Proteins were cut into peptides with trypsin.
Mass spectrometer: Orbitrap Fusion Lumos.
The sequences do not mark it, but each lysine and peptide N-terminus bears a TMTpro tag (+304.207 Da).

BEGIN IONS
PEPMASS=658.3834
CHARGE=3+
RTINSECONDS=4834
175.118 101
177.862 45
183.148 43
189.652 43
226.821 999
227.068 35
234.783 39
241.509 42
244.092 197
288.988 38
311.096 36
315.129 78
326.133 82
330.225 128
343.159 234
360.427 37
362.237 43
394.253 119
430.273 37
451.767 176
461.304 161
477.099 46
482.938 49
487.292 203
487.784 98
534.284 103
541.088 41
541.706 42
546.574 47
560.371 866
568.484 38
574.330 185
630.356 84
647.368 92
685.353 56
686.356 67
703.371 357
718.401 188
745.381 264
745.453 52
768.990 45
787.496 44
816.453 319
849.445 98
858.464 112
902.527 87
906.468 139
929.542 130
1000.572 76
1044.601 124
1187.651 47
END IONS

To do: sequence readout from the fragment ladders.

The precursor, m/z 658.3834 with charge state 3+, has neutral mass 1972.128 Da.

y series, read from the C-terminus, starting from water plus a proton (19.018):
y1 175.118: +156.100 = R
y(n) 430.273: +255.155 = a gap that may be R + V (this step gives no order)
y(n) 487.292: +57.019 = G
y(n) 574.330: +87.038 = S
y(n) 703.371: +129.041 = E
y(n) 816.453: +113.082 = L/I
y(n) 929.542: +113.089 = L/I
y(n) 1000.572: +71.030 = A
Difference between MH+ and the last y ion: 972.56 = an open gap

From the N-terminus, the b series, with one proton (1.007) as its origin:
b1 362.237: +361.230 = G with the terminal +304.21
b2 461.304: +99.067 = V
b3 560.371: +99.067 = V
b5 787.496: +227.125 = a gap that may be A + R, or L/I + N, or Q + V (this step gives no order)
b6 902.527: +115.031 = D
b8 1044.601: +142.074 = a gap consistent with A + A

Joining the ladders at b 902.527 and y 1000.572: 71.04 = A

That gives GVV{227.125}DAALLESG{255.155}R; these steps do not settle the rest. Leu and Ile weigh the same, so both are written L.

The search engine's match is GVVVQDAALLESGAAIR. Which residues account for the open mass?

- VQ: calculated 227.127, observed 227.125
- AAI: calculated 255.158, observed 255.155
Its calculated mass is 1972.128 Da, and the precursor gives 1972.128.

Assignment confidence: near certain
Annotation: [(175.118, "y1"), (244.092, "internal-QD"), (315.129, "internal-QDA"), (343.159, "internal-VQD"), (362.237, "b1"), (430.273, "y4"), (461.304, "b2"), (487.292, "y5"), (560.371, "b3"), (574.330, "y6"), (685.353, "y7-H2O"), (686.356, "y7-NH3"), (703.371, "y7"), (787.496, "b5"), (816.453, "y8"), (902.527, "b6"), (929.542, "y9"), (1000.572, "y10"), (1044.601, "b8")]